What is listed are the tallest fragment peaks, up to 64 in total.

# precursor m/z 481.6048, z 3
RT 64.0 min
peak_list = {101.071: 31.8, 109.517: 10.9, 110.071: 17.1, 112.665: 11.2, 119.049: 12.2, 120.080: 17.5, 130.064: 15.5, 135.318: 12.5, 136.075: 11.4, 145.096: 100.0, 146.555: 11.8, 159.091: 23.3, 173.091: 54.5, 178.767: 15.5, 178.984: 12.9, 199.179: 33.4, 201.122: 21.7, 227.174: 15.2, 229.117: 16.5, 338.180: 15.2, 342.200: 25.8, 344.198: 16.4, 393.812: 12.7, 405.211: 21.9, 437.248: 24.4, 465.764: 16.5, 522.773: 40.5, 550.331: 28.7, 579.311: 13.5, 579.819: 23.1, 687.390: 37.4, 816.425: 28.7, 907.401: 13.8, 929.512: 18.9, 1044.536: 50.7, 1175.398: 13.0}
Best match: TALIDLEHLVYR (secure, 99%)
PTMs: none | Molecular formula: C66H107N17O19 | Mass error: -0.2 ppm | Cleavages seen: 9 of 11 | From protein: procollagen-proline 4-dioxygenase (LOC116299395, A0A6P8IE07) | Protein positions: 26-37 | Measured neutral mass: 1441.793 Da | Termini: one end was not made by the enzyme | Order not shown by the fragments: T1-A2, Y11-R12
Fragment ions: 145.096 (a2+), 173.091 (b2+), 1044.536 (y8+), 522.773 (y8++), 687.390 (y5+), 199.179 (internal LI-CO), 550.331 (y4+), 816.425 (y6+), 342.200 (internal LID), 437.248 (y3+), 201.122 (internal ID-CO), 929.512 (y7+), 110.071 (imm. H), 229.117 (internal ID), 344.198 (y5++), 227.174 (internal LI), 338.180 (y2+), 579.311 (y9++), 136.075 (imm. Y)

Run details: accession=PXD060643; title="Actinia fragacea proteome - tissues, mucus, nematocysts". The sample comes from Actinia fragacea. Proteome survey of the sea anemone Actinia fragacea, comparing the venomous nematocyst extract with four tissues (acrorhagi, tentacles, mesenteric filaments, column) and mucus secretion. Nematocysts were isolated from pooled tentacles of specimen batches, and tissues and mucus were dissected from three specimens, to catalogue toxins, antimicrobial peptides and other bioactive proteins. Conditions of this sample: extract: SDT buffer protein extract, trypsin digest. The proteins had been digested by trypsin. Instrument for these spectra: Q Exactive HF.